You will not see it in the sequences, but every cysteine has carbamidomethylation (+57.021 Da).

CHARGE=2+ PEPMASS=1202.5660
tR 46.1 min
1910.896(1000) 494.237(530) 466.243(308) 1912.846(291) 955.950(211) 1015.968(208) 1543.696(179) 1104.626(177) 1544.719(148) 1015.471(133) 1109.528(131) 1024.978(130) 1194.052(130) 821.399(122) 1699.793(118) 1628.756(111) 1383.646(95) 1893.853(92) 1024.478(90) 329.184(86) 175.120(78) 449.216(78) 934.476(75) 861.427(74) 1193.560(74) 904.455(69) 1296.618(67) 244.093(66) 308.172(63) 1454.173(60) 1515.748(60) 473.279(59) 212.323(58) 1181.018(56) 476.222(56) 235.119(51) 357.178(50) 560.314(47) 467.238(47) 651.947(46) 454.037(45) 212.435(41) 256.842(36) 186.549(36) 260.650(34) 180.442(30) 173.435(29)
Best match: ADGIHPNGVCSTNFLTCSGGIAR (99%)
Molecular formula: C99H158N32O34S2
Calculated mass: 2403.1060 Da
Error: +4.8 ppm
Matched intensity: 75%
Backbone bonds with an ion: 13 of 22
Peak assignments:
175.120 y1
235.119 internal-HP
244.093 b3
308.172 internal-GIH
329.184 a4
357.178 b4
466.243 a5
473.279 y5
476.222 b5-H2O
494.237 b5
560.314 y6
821.399 y8
861.427 b9
934.476 y9
955.950 y18²⁺
1015.471 y19-H2O²⁺
1015.968 y19-NH3²⁺
1024.478 y19²⁺
1024.978 y19²⁺ iso1
1109.528 y21²⁺
1193.560 prec-H2O²⁺
1194.052 prec-NH3²⁺
1296.618 y12
1383.646 y13
1543.696 y14
1699.793 y16
1893.853 y18-NH3
1910.896 y18

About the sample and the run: The proteins were cleaved with trypsin. Fragmentation by HCD.